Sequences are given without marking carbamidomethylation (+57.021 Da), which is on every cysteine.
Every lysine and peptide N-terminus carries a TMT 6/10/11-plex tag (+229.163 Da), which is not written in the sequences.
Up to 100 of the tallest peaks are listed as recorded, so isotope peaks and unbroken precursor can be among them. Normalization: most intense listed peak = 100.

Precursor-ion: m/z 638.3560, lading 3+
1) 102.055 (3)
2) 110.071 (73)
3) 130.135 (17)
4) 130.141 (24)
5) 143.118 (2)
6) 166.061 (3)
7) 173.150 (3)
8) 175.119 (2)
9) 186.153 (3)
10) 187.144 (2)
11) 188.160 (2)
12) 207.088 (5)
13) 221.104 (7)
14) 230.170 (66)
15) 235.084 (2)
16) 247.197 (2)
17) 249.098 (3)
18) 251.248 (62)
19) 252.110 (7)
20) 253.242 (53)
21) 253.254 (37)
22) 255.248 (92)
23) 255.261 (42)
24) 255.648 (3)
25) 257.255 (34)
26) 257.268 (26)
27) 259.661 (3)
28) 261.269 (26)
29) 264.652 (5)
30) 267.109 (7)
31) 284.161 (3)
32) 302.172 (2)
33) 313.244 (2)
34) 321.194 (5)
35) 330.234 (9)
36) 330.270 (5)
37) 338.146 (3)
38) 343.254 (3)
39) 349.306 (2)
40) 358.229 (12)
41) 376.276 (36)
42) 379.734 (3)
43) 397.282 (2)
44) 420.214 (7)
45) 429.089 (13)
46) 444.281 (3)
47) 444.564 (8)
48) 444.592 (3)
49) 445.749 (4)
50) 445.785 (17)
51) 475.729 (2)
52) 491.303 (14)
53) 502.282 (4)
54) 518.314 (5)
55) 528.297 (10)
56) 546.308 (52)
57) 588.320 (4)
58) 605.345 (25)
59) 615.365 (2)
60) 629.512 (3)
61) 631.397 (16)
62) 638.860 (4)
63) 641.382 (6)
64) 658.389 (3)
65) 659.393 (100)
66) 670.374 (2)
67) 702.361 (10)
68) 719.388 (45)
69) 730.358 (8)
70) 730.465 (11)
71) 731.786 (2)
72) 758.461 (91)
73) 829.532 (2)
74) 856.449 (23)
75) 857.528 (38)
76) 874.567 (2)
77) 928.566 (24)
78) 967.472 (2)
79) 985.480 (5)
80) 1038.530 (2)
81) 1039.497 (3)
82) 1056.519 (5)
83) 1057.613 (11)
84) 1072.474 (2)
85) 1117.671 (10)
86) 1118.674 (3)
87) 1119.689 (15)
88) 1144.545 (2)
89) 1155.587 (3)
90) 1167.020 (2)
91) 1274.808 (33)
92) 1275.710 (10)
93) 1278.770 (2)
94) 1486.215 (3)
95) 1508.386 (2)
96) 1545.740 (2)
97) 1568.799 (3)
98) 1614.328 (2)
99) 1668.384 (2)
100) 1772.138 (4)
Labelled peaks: 376.276 is y1 +K | 491.303 is y2 +D | 605.345 is y3 +N | 719.388 is y4 +N | 856.449 is y5 +H | 1056.519 is y7 +AE | 1155.587 is y8 +V | 358.229 is b1 +Q | 546.308 is b3 +ST | 659.393 is b4 +L | 758.461 is b5 +V | 857.528 is b6 +V | 928.566 is b7 +A | 1057.613 is b8 +E | 588.320 is y3-17 | 702.361 is y4-17 | 420.214 is y5-17^2 | 967.472 is y6-18 | 1039.497 is y7-17 | 528.297 is b3-18 | 641.382 is b4-18 | 330.234 is a1 | 518.314 is a3 | 631.397 is a4 | 730.465 is a5 | 829.532 is a6 | 249.098 is internal EH-18 | 252.110 is internal HN | 267.109 is internal EH | 284.161 is internal STL-18 | 302.172 is internal STL | 338.146 is internal AEH | 102.055 is Imm-E | 110.071 is Imm-H | 230.170 is intact tag | 130.135 is reporter ion | 130.141 is reporter ion
Matches:
1. QSTLVVAEHNNDK | 99%
PTMs: only the fixed ones; Share of listed intensity explained: 55%; Bonds covered: 11 of 12; Precursor neutral mass: 1912.046 Da; Cleavage: one end was not made by the enzyme; Order taken from the database: S2-T3

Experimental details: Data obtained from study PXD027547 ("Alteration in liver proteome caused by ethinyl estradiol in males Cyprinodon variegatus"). The sample analysed here came from Cyprinodon variegatus. Conditions of this sample: run type: fraction series; material: liver; sex: male; TMT mix: 5 ethinyl estradiol 100 ng/L pools and 5 solvent control (DMSO) pools; time: 7 days exposure. The peptides result from digestion with trypsin. The spectra were recorded on LTQ Orbitrap Elite.